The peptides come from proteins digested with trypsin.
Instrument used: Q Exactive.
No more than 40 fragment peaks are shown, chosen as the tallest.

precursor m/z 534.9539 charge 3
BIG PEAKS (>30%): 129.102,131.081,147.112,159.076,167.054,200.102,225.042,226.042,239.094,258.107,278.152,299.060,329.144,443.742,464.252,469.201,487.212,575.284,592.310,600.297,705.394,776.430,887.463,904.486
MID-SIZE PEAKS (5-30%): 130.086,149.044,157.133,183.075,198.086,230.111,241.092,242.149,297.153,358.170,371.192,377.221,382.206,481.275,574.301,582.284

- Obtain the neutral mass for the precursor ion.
  Taking the proton mass 1.00728 off the m/z and then multiplying by 3 gives 1601.840 Da.

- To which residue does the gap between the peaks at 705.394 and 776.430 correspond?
  The spacing of 71.036 matches alanine (A), whose residue mass is 71.037.

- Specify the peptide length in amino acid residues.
  Peptide length = 15 residues.

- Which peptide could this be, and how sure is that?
  SAAQELVQAIQSVMK
Conf.: confident

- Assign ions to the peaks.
  129.10: y1-18
130.09: y1-17
131.08: a2
147.11: y1
159.08: b2
200.10: int. AQ
230.11: b3
242.15: int. IQ
258.11: int. QE
278.15: y2
329.14: int. AQE
358.17: b4
371.19: int. QEL
377.22: y3
443.74: y8-18^2
464.25: y4
469.20: b5-18
487.21: b5
574.30: y5-18
575.28: y5-17
582.28: b6-18
592.31: y5
600.30: b6
705.39: y6
776.43: y7
887.46: y8-17
904.49: y8

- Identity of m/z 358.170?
  Ion b4 is the peak at m/z 358.170: the first 4 residues (SAAQ), charge 1+.

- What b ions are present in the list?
  b2, b3, b4, b5 and b6.

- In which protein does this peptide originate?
  Response regulator, LuxR family (NITMOv2_4038, A0A0K2GIJ7), residues 106 to 120.